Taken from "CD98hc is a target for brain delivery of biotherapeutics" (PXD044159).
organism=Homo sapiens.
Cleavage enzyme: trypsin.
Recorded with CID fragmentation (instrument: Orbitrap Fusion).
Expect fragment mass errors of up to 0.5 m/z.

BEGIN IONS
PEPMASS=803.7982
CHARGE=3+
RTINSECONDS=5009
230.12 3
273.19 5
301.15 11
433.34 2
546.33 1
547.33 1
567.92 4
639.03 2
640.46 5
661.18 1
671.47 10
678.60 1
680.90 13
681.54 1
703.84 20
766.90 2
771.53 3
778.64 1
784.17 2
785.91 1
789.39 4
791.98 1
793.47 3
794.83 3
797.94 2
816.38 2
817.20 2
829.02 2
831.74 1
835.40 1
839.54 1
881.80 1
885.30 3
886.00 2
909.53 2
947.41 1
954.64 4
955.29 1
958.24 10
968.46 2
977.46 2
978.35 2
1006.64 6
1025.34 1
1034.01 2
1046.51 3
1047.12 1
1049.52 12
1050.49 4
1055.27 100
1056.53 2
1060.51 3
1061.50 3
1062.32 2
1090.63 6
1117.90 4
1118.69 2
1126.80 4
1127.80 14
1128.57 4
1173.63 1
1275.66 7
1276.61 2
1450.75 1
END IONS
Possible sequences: {"(+229.16)-APPPSVVTRPEPQALPSPAIR": 0.99}
Mods: a TMT 6/10/11-plex tag on the N-terminus; Calculated monoisotopic mass: 2408.3743 Da; Intensity explained: 66%; Backbone bonds with an ion: 9 of 20; Protein: Probable ATP-dependent RNA helicase DDX17 (DDX17, Q92841); Residues: 48-68; Precursor neutral mass: 2408.373 Da; Residues whose order the peaks leave open: S5-R9, P10-E11, P12-Q13, A14-L15, P16-S17, P18-R21
Fragment ions: {"a1": 273.19, "b1": 301.15, "b9^2+": 567.92, "y6": 640.46, "y19^3+": 671.47, "b11^2+": 680.90, "y20^3+": 703.84, "b13^2+": 793.47, "y17^2+": 909.53, "y18^2+": 958.24, "b17^2+": 977.46, "y19^2+": 1006.64, "y10": 1049.52, "y10 isotope": 1050.49, "y20^2+": 1055.27, "y12": 1275.66, "y12 isotope": 1276.61}